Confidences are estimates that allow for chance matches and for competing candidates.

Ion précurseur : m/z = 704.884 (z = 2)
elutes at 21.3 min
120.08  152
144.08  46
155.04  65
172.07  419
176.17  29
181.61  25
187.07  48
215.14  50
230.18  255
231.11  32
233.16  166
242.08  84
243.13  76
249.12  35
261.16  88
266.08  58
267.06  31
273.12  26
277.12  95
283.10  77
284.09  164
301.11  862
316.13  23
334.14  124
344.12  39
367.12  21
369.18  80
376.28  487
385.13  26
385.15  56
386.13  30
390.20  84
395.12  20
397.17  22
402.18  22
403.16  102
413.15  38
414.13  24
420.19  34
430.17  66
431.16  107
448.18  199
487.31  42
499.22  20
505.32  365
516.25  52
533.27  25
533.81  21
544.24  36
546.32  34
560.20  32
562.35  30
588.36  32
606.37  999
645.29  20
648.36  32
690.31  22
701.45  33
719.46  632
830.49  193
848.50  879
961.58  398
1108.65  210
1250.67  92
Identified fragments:
m/z 376.28: y1
m/z 505.32: y2
m/z 606.37: y3
m/z 719.46: y4
m/z 848.50: y5
m/z 961.58: y6
m/z 1108.65: y7
m/z 172.07: b2
m/z 301.11: b3
m/z 448.18: b4
m/z 690.31: b6
m/z 487.31: y2-H2O
m/z 588.36: y3-H2O
m/z 701.45: y4-H2O
m/z 830.49: y5-H2O
m/z 546.32: y7-NH3 2+
m/z 155.04: b2-NH3
m/z 283.10: b3-H2O
m/z 284.09: b3-NH3
m/z 430.17: b4-H2O
m/z 431.16: b4-NH3
m/z 544.24: b5-NH3
m/z 144.08: a2
m/z 273.12: a3
m/z 420.19: a4
m/z 187.07: int. GE
m/z 215.14: int. IT
m/z 233.16: int. FI-CO
m/z 243.13: int. IE
m/z 249.12: int. EF-CO
m/z 261.16: int. FI
m/z 277.12: int. EF
m/z 316.13: int. GEF-H2O
m/z 334.14: int. GEF
m/z 390.20: int. EFI
m/z 120.08: F immonium
Proposed peptide: NGEFIEITEK[TMT6plex]
Match probability: 0.99
Other candidates: none
Modified residues: a TMT 6/10/11-plex tag on K10 | Chemical formula: C60[13C]4H102N13[15N]O21 | Calculated mass: 1407.7449 Da | Bonds covered: 8 of 9 | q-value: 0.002 | Organism: Escherichia coli

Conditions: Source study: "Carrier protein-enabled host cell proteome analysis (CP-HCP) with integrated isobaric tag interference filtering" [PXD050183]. The sample was taken from Escherichia coli. The sample: strain: DH5-alpha; material: cell lysate digest; medium: LB broth. Digested with trypsin. Instrument used: Orbitrap Fusion. Fragmentation used: HCD.